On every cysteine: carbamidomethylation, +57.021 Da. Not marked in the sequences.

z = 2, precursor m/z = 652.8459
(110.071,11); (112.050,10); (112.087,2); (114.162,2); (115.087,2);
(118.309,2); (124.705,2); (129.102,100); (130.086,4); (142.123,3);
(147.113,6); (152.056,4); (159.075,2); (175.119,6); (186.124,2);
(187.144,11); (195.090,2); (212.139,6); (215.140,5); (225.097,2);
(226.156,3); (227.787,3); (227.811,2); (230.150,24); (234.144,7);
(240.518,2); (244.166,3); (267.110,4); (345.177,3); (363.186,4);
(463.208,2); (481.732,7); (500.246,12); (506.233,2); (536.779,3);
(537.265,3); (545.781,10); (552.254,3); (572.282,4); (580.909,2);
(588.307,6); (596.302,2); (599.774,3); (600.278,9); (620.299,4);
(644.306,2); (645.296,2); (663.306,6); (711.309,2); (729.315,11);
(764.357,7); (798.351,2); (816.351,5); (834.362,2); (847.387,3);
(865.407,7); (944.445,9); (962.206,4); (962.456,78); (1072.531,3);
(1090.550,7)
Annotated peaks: 147.113 -> y1+ +K, 234.144 -> y2+ +S, 363.186 -> y3+ +E, 500.246 -> y4+ +H, 663.306 -> y5+ +Y, 764.357 -> y6+ +T, 865.407 -> y7+ +T, 962.456 -> y8+ +P, 481.732 -> y8++, 1090.550 -> y9+ +K, 545.781 -> y9++, 596.302 -> y10++ +T, 215.140 -> b2+ +IT, 129.102 -> y1-H2O+, 130.086 -> y1-NH3+, 345.177 -> y3-H2O+, 645.296 -> y5-H2O+, 847.387 -> y7-H2O+, 944.445 -> y8-H2O+, 1072.531 -> y9-H2O+, 536.779 -> y9-H2O++, 537.265 -> y9-NH3++, 187.144 -> a2+, 212.139 -> int(TK-H2O), 226.156 -> int(KP), 230.150 -> int(TK), 267.110 -> int(HE), 600.278 -> int(PTTYH), 729.315 -> int(PTTYHE), 110.071 -> imm(H)
Rank 1: ITKPTTYHESK
Est. probability: 99%
Next best: none
Modified residues: none | Elemental formula: C58H93N15O19 | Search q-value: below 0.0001 | From protein: Double-stranded RNA-specific editase 1 (Adarb1, Q91ZS8) | Position in protein: 662-672 | Species: Mus musculus | Residues whose order the peaks leave open: none

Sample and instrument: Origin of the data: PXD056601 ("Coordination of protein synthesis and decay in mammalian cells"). The sample was sourced from Mus musculus. Protease used: trypsin. The instrument was Orbitrap Exploris 480, and the fragmentation method was HCD.